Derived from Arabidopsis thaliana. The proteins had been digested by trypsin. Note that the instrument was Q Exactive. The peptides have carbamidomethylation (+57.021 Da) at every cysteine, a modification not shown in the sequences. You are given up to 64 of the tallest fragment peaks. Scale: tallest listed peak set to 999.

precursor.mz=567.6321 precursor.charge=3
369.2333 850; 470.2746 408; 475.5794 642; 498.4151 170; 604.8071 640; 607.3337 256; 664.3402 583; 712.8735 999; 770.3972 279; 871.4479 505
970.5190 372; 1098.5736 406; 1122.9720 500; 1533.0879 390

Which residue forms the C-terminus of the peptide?
Residue: arginine (R).

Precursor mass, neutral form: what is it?
Mass (neutral) 1699.874 Da, computed as (m/z − 1.00728) × 3.

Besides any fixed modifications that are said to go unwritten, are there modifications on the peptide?
No, none to report.

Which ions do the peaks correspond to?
{"y4": 470.27, "y5": 607.33, "y6": 770.40, "y7": 871.45, "y8": 970.52, "y9": 1098.57, "y11^2": 664.34, "y12^2": 712.87, "y12^3": 475.58}

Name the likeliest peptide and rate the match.
YLPTQQVTYHTPPR
Confidence: almost certain